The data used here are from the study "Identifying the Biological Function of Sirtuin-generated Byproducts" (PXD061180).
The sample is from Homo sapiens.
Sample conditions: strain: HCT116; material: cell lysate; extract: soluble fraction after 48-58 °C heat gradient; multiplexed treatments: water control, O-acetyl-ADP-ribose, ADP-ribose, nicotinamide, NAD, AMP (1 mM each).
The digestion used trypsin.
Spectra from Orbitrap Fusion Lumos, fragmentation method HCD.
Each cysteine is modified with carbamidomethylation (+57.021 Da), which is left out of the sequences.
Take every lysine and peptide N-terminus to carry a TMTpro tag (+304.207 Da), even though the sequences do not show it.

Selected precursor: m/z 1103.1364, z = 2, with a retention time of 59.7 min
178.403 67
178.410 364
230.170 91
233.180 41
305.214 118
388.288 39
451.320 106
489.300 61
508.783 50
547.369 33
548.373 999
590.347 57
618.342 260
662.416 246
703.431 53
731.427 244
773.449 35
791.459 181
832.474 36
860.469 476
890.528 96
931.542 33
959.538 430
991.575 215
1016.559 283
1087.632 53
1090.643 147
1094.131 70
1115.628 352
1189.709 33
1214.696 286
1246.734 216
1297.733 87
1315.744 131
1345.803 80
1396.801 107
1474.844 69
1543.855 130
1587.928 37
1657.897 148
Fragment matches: y1 +K = 451.320; y2 +P = 548.373; y3 +N = 662.416; y4 +E = 791.459; y5 +V = 890.528; y6 +T = 991.575; y7 +V = 1090.643; y8 +V = 1189.709; y9 +G = 1246.734; y10 +V = 1345.803; y11 +E = 1474.844; y12 +I = 1587.928; b2 +PS = 489.300; b3 +E = 618.342; b4 +I = 731.427; b5 +E = 860.469; b6 +V = 959.538; b7 +G = 1016.559; b8 +V = 1115.628; b9 +V = 1214.696; b10 +T = 1315.744; b12 +VE = 1543.855; b13 +N = 1657.897; y4-H2O = 773.449; b10-H2O = 1297.733; b11-H2O = 1396.801; a3 = 590.347; a4 = 703.431; a5 = 832.474; a6 = 931.542; a8 = 1087.632; precursor-H2O(2+) = 1094.131; tag ion = 305.214
Likeliest peptide: PSEIEVGVVTVENPK
How sure: high, 99%
Chemical formula: C86[13C]14H167N19[15N]4O31
Error: +1.5 ppm
Cleavages seen: 13 of 14
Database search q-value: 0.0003
Protein match: Proteasome subunit alpha type-6 (PSMA6, P60900)
Organism: Homo sapiens